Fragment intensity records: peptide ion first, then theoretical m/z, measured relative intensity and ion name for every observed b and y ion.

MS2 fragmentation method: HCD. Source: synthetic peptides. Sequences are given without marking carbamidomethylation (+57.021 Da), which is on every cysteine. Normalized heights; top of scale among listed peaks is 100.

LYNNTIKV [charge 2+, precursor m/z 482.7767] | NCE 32
118.086 : 12 [y_1]
246.181 : 60 [y_2]
277.155 : 21 [b_2]
359.265 : 17 [y_3]
391.198 : 4 [b_3]
460.313 : 10 [y_4]
505.241 : 1 [b_4]
574.356 : 15 [y_5]
606.288 : 12 [b_5]
688.399 : 100 [y_6]
719.372 : 3 [b_6]
851.462 : 67 [y_7]

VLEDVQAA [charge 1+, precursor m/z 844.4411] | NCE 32
213.160 : 60 [b_2]
289.151 : 16 [y_3]
342.202 : 15 [b_3]
388.219 : 2 [y_4]
457.229 : 100 [b_4]
556.298 : 24 [b_5]
684.356 : 12 [b_6]
755.393 : 10 [b_7]

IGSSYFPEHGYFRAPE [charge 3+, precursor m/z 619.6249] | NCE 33
148.060 : 3 [y_1]
171.113 : 38 [b_2]
245.113 : 19 [y_2]
258.145 : 6 [b_3]
316.150 : 4 [y_3]
472.251 : 7 [y_4]
488.735 : 49 [y_8++]
553.257 : 6 [y_9++]
601.783 : 100 [y_10++]
619.320 : 20 [y_5]
675.317 : 48 [y_11++]
756.849 : 10 [y_12++]
782.383 : 9 [y_6]
800.365 : 10 [y_13++]
839.405 : 41 [y_7]
843.881 : 14 [y_14++]
872.392 : 37 [y_15++]
976.464 : 18 [y_8]
1105.506 : 8 [y_9]
1202.559 : 59 [y_10]
1349.627 : 7 [y_11]
1512.691 : 1 [y_12]

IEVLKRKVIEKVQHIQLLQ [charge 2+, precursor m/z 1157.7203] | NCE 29
147.076 : 6 [y_1]
243.134 : 1 [b_2]
260.160 : 3 [y_2]
342.202 : 2 [b_3]
501.303 : 5 [y_4]
614.387 : 1 [y_5]
739.482 : 3 [b_6]
751.446 : 10 [y_6]
851.030 : 15 [b_14++]
867.577 : 2 [b_7]
879.505 : 6 [y_7]
907.572 : 41 [b_15++]
966.646 : 6 [b_8]
978.573 : 4 [y_8]
1028.144 : 64 [b_17++]
1036.657 : 7 [y_17++]
1079.730 : 7 [b_9]
1084.686 : 100 [b_18++]
1106.668 : 6 [y_9]
1208.772 : 9 [b_10]
1235.711 : 5 [y_10]
1336.867 : 8 [b_11]
1348.795 : 3 [y_11]
1435.936 : 10 [b_12]
1447.863 : 2 [y_12]
1563.995 : 10 [b_13]
1701.053 : 5 [b_14]
1814.137 : 4 [b_15]

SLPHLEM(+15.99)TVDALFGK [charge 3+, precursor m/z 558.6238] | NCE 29
147.113 : 7 [y_1]
201.123 : 36 [b_2]
204.134 : 22 [y_2]
351.203 : 32 [y_3]
412.702 : 5 [b_7++]
435.235 : 2 [b_4]
463.226 : 6 [b_8++]
464.287 : 12 [y_4]
535.324 : 21 [y_5]
650.351 : 100 [y_6]
662.334 : 2 [b_12++]
677.362 : 9 [b_6]
688.848 : 13 [y_12++]
737.374 : 91 [y_13++]
749.419 : 17 [y_7]
824.397 : 11 [b_7]
850.467 : 11 [y_8]
925.445 : 14 [b_8]
997.502 : 1 [y_9]
1126.545 : 4 [y_10]
1239.629 : 10 [y_11]